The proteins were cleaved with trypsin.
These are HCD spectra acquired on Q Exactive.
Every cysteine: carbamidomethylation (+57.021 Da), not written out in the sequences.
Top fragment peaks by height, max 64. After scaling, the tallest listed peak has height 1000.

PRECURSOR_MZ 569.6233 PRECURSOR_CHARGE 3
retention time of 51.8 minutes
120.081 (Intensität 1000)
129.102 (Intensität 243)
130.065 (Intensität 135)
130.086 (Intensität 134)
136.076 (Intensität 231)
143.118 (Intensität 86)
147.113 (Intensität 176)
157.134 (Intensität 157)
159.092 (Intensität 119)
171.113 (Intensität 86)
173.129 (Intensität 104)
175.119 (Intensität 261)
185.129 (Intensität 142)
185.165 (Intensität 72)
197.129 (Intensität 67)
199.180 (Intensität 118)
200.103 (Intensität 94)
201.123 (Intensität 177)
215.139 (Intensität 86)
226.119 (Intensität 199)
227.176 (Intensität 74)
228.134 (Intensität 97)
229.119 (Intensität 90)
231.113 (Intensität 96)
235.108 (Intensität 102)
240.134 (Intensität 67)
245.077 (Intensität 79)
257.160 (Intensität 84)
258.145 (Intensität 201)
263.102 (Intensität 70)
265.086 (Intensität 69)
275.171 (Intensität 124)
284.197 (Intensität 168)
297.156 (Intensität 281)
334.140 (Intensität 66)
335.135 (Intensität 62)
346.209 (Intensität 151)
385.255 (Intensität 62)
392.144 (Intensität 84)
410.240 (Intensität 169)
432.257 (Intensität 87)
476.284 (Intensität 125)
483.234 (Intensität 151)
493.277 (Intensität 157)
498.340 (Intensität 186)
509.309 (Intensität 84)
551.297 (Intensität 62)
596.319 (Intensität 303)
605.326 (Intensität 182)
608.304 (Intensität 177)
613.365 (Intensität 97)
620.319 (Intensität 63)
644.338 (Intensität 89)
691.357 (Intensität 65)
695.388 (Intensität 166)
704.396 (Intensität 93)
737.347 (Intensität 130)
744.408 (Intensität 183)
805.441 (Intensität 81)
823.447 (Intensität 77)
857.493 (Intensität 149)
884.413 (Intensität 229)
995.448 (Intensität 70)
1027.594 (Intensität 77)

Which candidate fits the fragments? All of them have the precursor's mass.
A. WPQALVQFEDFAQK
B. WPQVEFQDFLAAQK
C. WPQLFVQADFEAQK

A fits best. Matched b and y fragment ions: 11 for A, 3 for B and 4 for C.

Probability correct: 98%
Matched peaks: immonium F at 120.081 | b(5) at 596.319 | PQA internal at 297.156 | y(1)-18 at 129.102 | y(7) at 884.413 | y(2)-17 at 258.145 | y(5) at 608.304 | y(1) at 147.113 | PQAL internal at 410.240 | ALV internal at 284.197 | b(6) at 695.388 | y(4) at 493.277 | y(3) at 346.209 | b(4) at 483.234 | y(1)-17 at 130.086 | y(6) at 737.347 | y(2) at 275.171 | immonium W at 159.092 | PQALV internal at 509.309 | y(2)-18 at 257.160 | FED internal at 392.144 | b(7)-18 at 805.441 | b(7) at 823.447 | y(8)-17 at 995.448 | DFA internal at 334.140